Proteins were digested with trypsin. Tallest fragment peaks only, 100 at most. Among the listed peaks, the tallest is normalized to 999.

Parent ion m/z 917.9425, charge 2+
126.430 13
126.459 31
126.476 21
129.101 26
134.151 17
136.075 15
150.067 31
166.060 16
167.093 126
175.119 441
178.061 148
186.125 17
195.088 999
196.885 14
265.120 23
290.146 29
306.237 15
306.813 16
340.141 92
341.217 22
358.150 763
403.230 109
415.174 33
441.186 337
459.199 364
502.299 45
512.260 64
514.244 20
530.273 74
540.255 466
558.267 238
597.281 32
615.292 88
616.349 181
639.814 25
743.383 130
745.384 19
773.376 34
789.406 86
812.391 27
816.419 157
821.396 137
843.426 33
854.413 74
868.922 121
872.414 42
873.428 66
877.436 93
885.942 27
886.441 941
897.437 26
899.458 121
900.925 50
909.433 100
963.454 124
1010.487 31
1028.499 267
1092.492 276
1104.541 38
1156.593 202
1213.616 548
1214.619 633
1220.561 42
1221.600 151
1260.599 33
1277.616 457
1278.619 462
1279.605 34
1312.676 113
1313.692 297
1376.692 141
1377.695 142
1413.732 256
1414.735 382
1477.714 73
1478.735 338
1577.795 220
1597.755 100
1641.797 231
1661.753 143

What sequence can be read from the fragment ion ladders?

Since the precursor at m/z 917.9425 has charge 2+, its neutral mass is 1833.870 Da.

y ions: C-terminus first, starting mass water plus a proton (19.018):
y1 175.119: +156.101 = R
y2 290.146: +115.027 = D
y3 403.230: +113.084 = L/I
y4 502.299: +99.069 = V
y5 616.349: +114.050 = N
y6 745.384: +129.035 = E
y7 816.419: +71.035 = A
y8 963.454: +147.035 = M(+15.99)
y9 1092.492: +129.038 = E
y11 1277.616: +185.124 = perhaps G + K (order unknown)
y12 1376.692: +99.076 = V
Last y ion to whole peptide (MH+): 458.19 = a stretch of undetermined residues

The b ladder begins at 1.007 (a proton) and is read from the N-terminus:
b2 195.088: +194.081 = perhaps G + H (order unknown)
b3 358.150: +163.062 = Y
b4 459.199: +101.049 = T
b5 558.267: +99.068 = V
b6 615.292: +57.025 = G
b7 743.383: +128.091 = K

Result: [194.081 Da]YTVGKEM[+15.9949]AENVLDR, incomplete where a mass is shown. L = Leu or Ile.

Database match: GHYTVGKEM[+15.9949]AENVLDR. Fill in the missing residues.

Gap 194.081 -> GH (194.080)
Calculated mass 1833.868 Da; observed 1833.870 Da.

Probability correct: 99%
Peaks accounted for:
b2: 195.088
b3: 358.150
y11-CH4SO iso1: 1214.619
y11-CH4SO: 1213.616
b5-H2O: 540.255
y11 iso1: 1278.619
y11: 1277.616
y1: 175.119
y13-CH4SO iso1: 1414.735
b4: 459.199
b4-H2O: 441.186
y9: 1092.492
y9-CH4SO: 1028.499
y13-CH4SO: 1413.732
b5: 558.267
y10-CH4SO: 1156.593
y5: 616.349
y7: 816.419
y12 iso1: 1377.695
y12: 1376.692
b7: 743.383
a2: 167.093
y8: 963.454
y8-CH4SO: 899.458
y3: 403.230
precursor-NH3^2: 909.433
b3-H2O: 340.141
b6: 615.292
a5: 530.273
b8-H2O: 854.413
y13: 1477.714
y4: 502.299
b14^2: 773.376
y11-NH3: 1260.599
b6-H2O: 597.281
y2: 290.146
y14-NH3^2: 812.391
precursor-CH4SO^2: 885.942
int. YT: 265.120
y6: 745.384
int. GK: 186.125
imm Y: 136.075